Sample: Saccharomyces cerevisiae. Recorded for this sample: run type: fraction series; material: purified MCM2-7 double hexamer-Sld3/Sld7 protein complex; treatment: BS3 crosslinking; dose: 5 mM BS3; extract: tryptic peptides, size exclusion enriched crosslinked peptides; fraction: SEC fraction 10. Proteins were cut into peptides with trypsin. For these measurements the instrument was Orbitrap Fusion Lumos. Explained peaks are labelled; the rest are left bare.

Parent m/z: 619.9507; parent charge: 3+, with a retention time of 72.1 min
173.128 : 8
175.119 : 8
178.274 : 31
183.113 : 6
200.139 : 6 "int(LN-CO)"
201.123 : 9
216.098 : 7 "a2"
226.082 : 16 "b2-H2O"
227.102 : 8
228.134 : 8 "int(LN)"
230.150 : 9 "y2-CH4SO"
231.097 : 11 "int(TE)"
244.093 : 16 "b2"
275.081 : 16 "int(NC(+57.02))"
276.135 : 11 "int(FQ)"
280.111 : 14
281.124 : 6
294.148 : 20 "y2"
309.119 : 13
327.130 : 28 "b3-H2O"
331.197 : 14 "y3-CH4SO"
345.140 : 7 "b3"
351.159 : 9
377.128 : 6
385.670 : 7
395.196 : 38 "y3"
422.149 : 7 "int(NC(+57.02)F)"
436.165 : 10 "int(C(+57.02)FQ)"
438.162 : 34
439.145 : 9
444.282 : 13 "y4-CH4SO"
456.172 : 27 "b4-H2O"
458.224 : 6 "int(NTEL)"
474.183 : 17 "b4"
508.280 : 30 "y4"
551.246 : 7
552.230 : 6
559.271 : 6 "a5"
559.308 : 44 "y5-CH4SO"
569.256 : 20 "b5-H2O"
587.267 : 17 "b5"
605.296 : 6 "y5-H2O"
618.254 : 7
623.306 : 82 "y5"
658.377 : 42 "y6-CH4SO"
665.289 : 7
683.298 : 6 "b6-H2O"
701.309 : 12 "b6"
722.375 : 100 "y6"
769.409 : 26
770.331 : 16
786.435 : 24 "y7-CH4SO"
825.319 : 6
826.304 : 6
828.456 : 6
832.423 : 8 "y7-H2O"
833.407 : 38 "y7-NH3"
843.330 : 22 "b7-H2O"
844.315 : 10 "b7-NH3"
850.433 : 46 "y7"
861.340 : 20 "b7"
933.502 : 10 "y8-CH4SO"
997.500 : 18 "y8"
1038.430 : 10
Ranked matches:
1) ENTELNC(+57.02)FQVDLTM(+15.99)K (0.99)
Elemental formula: C77H124N20O29S2
Calculated monoisotopic mass: 1856.8285 Da
Precursor mass error: +1.0 ppm
From protein: Mitochondrial morphogenesis protein SLD7 (SLD7, Q08457)
Location: 112-126
Precursor neutral mass: 1856.830 Da
Order not fixed by the main ion series: E1-N2, M14-K15